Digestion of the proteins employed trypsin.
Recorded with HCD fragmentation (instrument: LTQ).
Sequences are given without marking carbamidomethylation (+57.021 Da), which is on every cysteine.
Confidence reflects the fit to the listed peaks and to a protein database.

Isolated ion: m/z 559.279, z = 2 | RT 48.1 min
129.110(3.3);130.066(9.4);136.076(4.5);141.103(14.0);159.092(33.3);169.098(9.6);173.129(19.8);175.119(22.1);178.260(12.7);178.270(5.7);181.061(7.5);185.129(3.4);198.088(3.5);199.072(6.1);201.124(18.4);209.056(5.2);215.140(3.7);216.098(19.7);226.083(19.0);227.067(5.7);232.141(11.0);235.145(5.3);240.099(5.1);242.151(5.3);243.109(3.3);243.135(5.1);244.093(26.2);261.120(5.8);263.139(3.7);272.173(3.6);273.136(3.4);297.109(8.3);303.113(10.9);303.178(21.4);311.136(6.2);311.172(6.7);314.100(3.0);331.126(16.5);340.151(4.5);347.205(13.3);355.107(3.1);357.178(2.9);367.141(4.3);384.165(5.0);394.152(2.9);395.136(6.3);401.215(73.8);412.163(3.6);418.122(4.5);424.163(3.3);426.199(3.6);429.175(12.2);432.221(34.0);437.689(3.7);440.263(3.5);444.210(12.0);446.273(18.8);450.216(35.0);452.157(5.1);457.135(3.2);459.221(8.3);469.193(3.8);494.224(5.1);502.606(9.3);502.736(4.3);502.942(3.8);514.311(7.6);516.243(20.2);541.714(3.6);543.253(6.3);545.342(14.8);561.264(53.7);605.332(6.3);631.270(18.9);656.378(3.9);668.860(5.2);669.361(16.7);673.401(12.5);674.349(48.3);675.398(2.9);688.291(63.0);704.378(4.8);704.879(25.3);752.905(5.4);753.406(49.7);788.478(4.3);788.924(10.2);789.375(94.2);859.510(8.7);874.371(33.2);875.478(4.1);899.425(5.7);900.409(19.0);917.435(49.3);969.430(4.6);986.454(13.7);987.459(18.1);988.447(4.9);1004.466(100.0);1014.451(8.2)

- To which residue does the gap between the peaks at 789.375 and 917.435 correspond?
  gap=128.060; residue=glutamine (Q); residue mass=128.059

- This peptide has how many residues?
  The peptide has 10 residues.

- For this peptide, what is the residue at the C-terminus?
  Arginine [R].

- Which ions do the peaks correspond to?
  175.12 (y1) | 232.14 (y2) | 303.18 (y3) | 432.22 (y4) | 561.26 (y5) | 674.35 (y6) | 789.38 (y7) | 917.44 (y8) | 459.22 (y8^2) | 1004.47 (y9) | 502.74 (y9^2) | 201.12 (b2) | 444.21 (b4) | 543.25 (y5-18) | 899.43 (y8-18) | 900.41 (y8-17) | 450.22 (y8-18^2) | 986.45 (y9-18) | 494.22 (y9-17^2) | 311.17 (b3-18) | 426.20 (b4-18) | 173.13 (a2) | 198.09 (internal-SQ-18) | 215.14 (internal-LE-28) | 216.10 (internal-SQ) | 243.14 (internal-LE) | 331.13 (internal-SQD) | 357.18 (internal-QDL)

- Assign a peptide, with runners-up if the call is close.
  1. ISQDLEEAGR: 99%
Likely also present: ENWGDDPER (2+), giving 244.09 (b2) | 401.22 (y3) | 516.24 (y4) | 631.27 (y5) | 688.29 (y6) | 874.37 (y7)